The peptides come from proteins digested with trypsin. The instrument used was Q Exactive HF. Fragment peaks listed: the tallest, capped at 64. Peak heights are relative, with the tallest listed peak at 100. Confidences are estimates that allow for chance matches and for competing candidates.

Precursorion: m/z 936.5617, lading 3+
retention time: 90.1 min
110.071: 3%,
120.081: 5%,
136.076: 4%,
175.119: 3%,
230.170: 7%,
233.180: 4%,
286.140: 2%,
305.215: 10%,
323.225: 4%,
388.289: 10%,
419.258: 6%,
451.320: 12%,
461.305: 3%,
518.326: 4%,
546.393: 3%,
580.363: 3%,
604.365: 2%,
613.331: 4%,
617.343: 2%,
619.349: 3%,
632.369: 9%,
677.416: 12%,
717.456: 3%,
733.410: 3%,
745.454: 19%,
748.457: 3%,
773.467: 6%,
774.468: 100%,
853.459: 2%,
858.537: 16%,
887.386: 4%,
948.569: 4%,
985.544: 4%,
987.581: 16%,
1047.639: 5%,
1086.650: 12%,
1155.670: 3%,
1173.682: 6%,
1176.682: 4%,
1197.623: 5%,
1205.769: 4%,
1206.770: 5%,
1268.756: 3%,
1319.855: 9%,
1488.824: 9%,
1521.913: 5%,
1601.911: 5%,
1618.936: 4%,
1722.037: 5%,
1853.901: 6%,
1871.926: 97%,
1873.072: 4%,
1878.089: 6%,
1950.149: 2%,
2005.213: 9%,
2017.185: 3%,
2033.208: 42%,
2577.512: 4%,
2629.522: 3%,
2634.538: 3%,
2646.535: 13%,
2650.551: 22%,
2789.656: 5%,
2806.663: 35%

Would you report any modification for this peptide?
Yes, report a TMTpro tag on the N-terminus, a TMTpro tag on K13 and a TMTpro tag on K17.

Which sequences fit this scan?
(tmtpro)-NVNLIEVSLSDLK(tmtpro)PPEK(tmtpro), 99%

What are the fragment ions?
305.215 = tag ion, 419.258 = b1+, 451.320 = y1+, 518.326 = b2+, 546.393 = internal-LK(tmtpro), 580.363 = y2+, 632.369 = b3+, 677.416 = y3+, 717.456 = a4+, 745.454 = b4+, 748.457 = internal-SDLK(tmtpro), 774.468 = y4+, 858.537 = b5+, 987.581 = b6+, 1086.650 = b7+, 1155.670 = b8-H2O+, 1173.682 = b8+, 1206.770 = y5+, 1268.756 = b9-H2O+, 1319.855 = y6+, 1488.824 = b11+, 1521.913 = y8+, 1601.911 = b12+, 1722.037 = y10+, 1950.149 = y12+, 2017.185 = b13-NH3+

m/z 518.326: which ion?
Peak at m/z 518.326, assigned b2+: the first 2 residues (NV), charge 1+.

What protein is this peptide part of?
Calmodulin-regulated spectrin-associated protein 2 (Camsap2, D4AEC2), residues 1101 to 1117.

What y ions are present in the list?
y1, y2, y3, y4, y5, y6, y8, y10 and y12.